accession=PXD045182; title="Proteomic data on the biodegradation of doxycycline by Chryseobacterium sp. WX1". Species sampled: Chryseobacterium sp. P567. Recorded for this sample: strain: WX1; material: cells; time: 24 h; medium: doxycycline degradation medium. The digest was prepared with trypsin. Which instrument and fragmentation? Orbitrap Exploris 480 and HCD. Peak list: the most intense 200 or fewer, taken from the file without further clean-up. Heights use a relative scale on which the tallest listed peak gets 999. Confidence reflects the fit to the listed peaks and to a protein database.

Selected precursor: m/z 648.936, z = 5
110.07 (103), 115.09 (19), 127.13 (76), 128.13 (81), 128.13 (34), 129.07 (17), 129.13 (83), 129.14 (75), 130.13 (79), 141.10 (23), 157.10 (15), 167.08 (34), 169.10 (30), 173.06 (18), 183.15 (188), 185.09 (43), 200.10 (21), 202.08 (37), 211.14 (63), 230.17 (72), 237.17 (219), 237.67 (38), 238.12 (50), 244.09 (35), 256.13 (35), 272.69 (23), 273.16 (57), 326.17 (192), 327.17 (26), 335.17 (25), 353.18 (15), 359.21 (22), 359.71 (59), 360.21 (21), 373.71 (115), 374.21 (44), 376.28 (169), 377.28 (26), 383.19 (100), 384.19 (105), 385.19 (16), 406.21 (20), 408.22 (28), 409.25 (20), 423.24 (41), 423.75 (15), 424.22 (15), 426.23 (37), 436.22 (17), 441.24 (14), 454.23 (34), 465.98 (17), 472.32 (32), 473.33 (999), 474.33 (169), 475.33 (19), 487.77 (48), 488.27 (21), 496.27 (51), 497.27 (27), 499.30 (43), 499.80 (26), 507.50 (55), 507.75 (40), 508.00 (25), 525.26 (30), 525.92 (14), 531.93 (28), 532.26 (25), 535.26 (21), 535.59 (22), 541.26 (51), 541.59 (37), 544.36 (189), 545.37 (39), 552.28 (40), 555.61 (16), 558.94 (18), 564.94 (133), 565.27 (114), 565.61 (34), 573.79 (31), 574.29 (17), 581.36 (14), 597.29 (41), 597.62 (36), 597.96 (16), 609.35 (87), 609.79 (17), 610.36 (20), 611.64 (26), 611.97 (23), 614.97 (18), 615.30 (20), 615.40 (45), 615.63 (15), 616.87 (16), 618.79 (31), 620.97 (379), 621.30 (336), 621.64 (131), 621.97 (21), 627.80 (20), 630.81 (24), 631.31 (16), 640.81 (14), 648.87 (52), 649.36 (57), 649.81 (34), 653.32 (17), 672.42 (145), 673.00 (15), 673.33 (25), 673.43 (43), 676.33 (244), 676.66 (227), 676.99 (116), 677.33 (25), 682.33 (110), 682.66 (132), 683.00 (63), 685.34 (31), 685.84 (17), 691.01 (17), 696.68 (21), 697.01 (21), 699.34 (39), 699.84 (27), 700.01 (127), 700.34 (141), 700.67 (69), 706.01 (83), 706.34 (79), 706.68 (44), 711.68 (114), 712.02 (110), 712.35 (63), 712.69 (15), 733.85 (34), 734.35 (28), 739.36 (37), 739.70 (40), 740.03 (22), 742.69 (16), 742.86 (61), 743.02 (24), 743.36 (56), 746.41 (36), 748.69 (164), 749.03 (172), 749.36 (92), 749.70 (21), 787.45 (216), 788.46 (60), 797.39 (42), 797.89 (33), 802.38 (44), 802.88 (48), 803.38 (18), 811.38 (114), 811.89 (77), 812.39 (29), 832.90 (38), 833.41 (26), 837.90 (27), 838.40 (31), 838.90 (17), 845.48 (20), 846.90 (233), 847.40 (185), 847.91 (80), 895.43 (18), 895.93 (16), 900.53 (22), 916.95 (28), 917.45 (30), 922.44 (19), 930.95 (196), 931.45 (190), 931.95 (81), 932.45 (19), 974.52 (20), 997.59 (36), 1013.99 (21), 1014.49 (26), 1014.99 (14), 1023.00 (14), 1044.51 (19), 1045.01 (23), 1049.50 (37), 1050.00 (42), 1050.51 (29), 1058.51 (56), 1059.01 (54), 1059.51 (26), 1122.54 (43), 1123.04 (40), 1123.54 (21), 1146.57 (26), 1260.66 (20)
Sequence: (tmt)-EHIHVEGDNHSHAPAPSAQPLDGAAPK(tmt)
Estimated confidence: firm, 99%
Mods: a TMT 6/10/11-plex tag on the N-terminus and a TMT 6/10/11-plex tag on K27
Formula: C135[13C]8H220N40[15N]2O44
Calculated monoisotopic mass: 3239.6478 Da
Source protein: Cytochrome C biogenesis protein CcsB (EU348_22100, A0A411DTT0)
Observed mass: 3239.644 Da
Annotation:
m/z 473.33: y2
m/z 620.97: b15^3
m/z 621.30: b15^3 M+1
m/z 846.90: b13^2
m/z 237.17: y2^2
m/z 787.45: y6
m/z 930.95: b15^2
m/z 326.17: internal PLD
m/z 931.45: b15^2 M+1
m/z 544.36: y3
m/z 183.15: internal PL-CO
m/z 847.40: b13^2 M+1
m/z 749.03: b19^3 M+1
m/z 376.28: y1
m/z 474.33: y2 M+1
m/z 748.69: b19^3
m/z 672.42: y5
m/z 564.94: b13^3
m/z 682.66: b17^3 M+1
m/z 621.64: b15^3 M+2
m/z 373.71: b4^2
m/z 565.27: b13^3 M+1
m/z 811.38: b12^2
m/z 682.33: b17^3
m/z 384.19: internal PSAQ
m/z 110.07: imm(H)
m/z 383.19: internal PLDG
m/z 749.36: b19^3 M+2
m/z 609.35: b3
m/z 129.13: reporter ion
m/z 706.01: b18^3
m/z 128.13: reporter ion
m/z 931.95: b15^2 M+2
m/z 847.91: b13^2 M+2
m/z 706.34: b18^3 M+1
m/z 130.13: reporter ion
m/z 811.89: b12^2 M+1
m/z 127.13: reporter ion
m/z 129.14: reporter ion
m/z 230.17: tag ion
m/z 683.00: b17^3 M+2
m/z 211.14: internal PL
m/z 742.86: b11^2
m/z 788.46: y6 M+1
m/z 743.36: b11^2 M+1
m/z 1058.51: b18^2
m/z 1059.01: b18^2 M+1
m/z 496.27: b2
m/z 541.26: b12^3
m/z 238.12: internal APS-H2O
m/z 487.77: b6^2
m/z 802.88: b12-NH3^2
m/z 615.40: y4
m/z 374.21: b4^2 M+1
m/z 706.68: b18^3 M+2
m/z 802.38: b12-H2O^2
m/z 499.30: y8^2
m/z 673.43: y5 M+1
m/z 185.09: internal PS
m/z 1122.54: b19^2
m/z 1050.00: b18-H2O^2 M+1
m/z 423.24: b5^2
m/z 597.29: b14^3
m/z 552.28: internal PAPSAQ
m/z 1123.04: b19^2 M+1
m/z 545.37: y3 M+1
m/z 699.34: b10^2
m/z 237.67: y2^2 M+1
m/z 541.59: b12^3 M+1
m/z 1049.50: b18-H2O^2
m/z 597.62: b14^3 M+1
m/z 746.41: b4
m/z 997.59: y8
m/z 244.09: internal DGA
m/z 256.13: internal APS
m/z 565.61: b13^3 M+2
m/z 733.85: b11-H2O^2
m/z 128.13: reporter ion
m/z 454.23: internal QPLD
m/z 167.08: internal PS-H2O
m/z 838.40: b13-NH3^2
m/z 573.79: b8^2
m/z 169.10: internal AP
m/z 812.39: b12^2 M+2
m/z 1050.51: b18-H2O^2 M+2
m/z 734.35: b11-H2O^2 M+1
m/z 837.90: b13-H2O^2
m/z 699.84: b10^2 M+1
m/z 497.27: b2 M+1
m/z 327.17: internal PLD M+1
m/z 377.28: y1 M+1
m/z 499.80: y8^2 M+1
m/z 1146.57: b8
m/z 1059.51: b18^2 M+2
m/z 1014.49: b17-H2O^2 M+1
m/z 630.81: b9^2
m/z 141.10: internal AP-CO
m/z 272.69: y3^2
m/z 359.21: b1
m/z 900.53: y7
m/z 749.70: b19^3 M+3
m/z 621.97: b15^3 M+3
m/z 1013.99: b17-H2O^2
m/z 200.10: internal AQ
m/z 1123.54: b19^2 M+2
m/z 488.27: b6^2 M+1
m/z 845.48: b5
m/z 974.52: b6
m/z 610.36: b3 M+1
m/z 922.44: b15-NH3^2
m/z 475.33: y2 M+2
m/z 932.45: b15^2 M+3
m/z 173.06: internal GD
m/z 895.43: b14^2
m/z 803.38: b12-NH3^2 M+1
m/z 838.90: b13-NH3^2 M+1
m/z 574.29: b8^2 M+1
m/z 129.07: internal GA
m/z 653.32: b16^3
m/z 631.31: b9^2 M+1
m/z 895.93: b14^2 M+1
m/z 597.96: b14^3 M+2
m/z 385.19: internal PSAQ M+1
m/z 423.75: b5^2 M+1
m/z 353.18: internal PAPS
m/z 157.10: internal PS-CO
m/z 424.22: internal PAPSA
m/z 1023.00: b17^2
m/z 1014.99: b17-H2O^2 M+2
m/z 581.36: a3